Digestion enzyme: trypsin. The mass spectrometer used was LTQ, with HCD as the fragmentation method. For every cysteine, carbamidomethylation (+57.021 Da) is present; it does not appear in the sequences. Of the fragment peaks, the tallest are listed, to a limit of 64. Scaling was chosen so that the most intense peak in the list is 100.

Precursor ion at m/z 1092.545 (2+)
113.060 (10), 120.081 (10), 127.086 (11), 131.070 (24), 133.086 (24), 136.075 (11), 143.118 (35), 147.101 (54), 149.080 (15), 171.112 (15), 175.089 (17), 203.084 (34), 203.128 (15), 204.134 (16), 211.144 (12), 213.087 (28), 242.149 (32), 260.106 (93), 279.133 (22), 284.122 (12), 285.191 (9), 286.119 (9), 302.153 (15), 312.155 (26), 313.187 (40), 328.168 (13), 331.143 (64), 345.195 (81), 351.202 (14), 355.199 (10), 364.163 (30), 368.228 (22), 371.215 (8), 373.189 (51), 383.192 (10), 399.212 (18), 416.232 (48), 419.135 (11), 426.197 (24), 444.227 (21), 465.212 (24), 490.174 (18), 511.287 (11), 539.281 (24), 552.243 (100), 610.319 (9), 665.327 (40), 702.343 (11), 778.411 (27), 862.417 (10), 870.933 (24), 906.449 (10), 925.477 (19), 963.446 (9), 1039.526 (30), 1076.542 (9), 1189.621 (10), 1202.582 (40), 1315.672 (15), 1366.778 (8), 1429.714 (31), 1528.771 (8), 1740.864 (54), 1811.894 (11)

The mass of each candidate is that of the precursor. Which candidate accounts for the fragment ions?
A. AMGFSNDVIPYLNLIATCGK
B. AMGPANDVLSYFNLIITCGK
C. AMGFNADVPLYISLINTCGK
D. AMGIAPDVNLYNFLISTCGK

Choice D, AMGIAPDVNLYNFLISTCGK.

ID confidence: very strong, 99%
Ions assigned: 120.081 [F immonium], 136.075 [Y immonium], 143.118 [int GI-CO], 171.112 [int GI], 175.089 [a2], 203.084 [b2], 204.134 [y2], 213.087 [int PD], 242.149 [int GIA], 260.106 [b3], 284.122 [int APD], 302.153 [int MGI], 312.155 [int PDV], 345.195 [a4], 364.163 [y3], 373.189 [b4], 383.192 [int APDV], 416.232 [a5], 426.197 [int PDVN], 444.227 [b5], 465.212 [y4], 539.281 [int PDVNL], 552.243 [y5], 665.327 [y6], 702.343 [int PDVNLY], 778.411 [y7], 862.417 [y15-NH3++], 870.933 [y15++], 906.449 [y16++], 925.477 [y8], 1039.526 [y9], 1202.582 [y10], 1315.672 [y11], 1429.714 [y12], 1528.771 [y13], 1740.864 [y15], 1811.894 [y16]